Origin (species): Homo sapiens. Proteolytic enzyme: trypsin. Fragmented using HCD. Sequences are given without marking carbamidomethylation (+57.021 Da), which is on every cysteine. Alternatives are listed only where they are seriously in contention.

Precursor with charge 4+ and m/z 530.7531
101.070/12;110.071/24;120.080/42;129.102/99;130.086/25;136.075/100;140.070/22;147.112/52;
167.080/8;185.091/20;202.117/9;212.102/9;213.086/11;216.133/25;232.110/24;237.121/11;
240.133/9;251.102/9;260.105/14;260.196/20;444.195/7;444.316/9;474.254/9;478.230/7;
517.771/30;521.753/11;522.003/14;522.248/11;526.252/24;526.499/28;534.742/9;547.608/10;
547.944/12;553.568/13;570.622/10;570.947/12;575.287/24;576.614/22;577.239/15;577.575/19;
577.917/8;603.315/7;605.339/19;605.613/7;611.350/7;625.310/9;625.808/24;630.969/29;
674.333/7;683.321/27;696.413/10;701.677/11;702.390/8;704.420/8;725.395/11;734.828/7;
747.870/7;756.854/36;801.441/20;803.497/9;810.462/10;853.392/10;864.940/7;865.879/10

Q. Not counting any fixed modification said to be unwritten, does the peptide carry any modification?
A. Yes. The peptide carries the following: deamidation on N9.

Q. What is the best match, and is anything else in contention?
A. QTYSKFDTN(+0.98)SHNHDALLK
Chance of being right: 0.98
Other candidates: nothing close

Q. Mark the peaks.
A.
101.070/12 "a1+";110.071/24 "imm H";120.080/42 "imm F";129.102/99 "y1-H2O+";130.086/25 "y1-NH3+";136.075/100 "imm Y";140.070/22 "?";147.112/52 "y1+";
167.080/8 "?";185.091/20 "?";202.117/9 "a2+";212.102/9 "b2-H2O+";213.086/11 "b2-NH3+";216.133/25 "internal SK";232.110/24 "?";237.121/11 "?";
240.133/9 "?";251.102/9 "internal YS";260.105/14 "?";260.196/20 "y2+";444.195/7 "?";444.316/9 "y4+";474.254/9 "y8++";478.230/7 "internal SKFD";
517.771/30 "y9++";521.753/11 "?";522.003/14 "?";522.248/11 "?";526.252/24 "p-H2O++++";526.499/28 "p-NH3++++";534.742/9 "?";547.608/10 "y14+++";
547.944/12 "y14+++ isotope";553.568/13 "?";570.622/10 "?";570.947/12 "?";575.287/24 "y10++";576.614/22 "y15+++";577.239/15 "?";577.575/19 "?";
577.917/8 "?";603.315/7 "?";605.339/19 "?";605.613/7 "?";611.350/7 "?";625.310/9 "?";625.808/24 "y11++";630.969/29 "y16+++";
674.333/7 "?";683.321/27 "y12++";696.413/10 "?";701.677/11 "?";702.390/8 "?";704.420/8 "?";725.395/11 "?";734.828/7 "?";
747.870/7 "?";756.854/36 "y13++";801.441/20 "?";803.497/9 "?";810.462/10 "?";853.392/10 "?";864.940/7 "?";865.879/10 "?"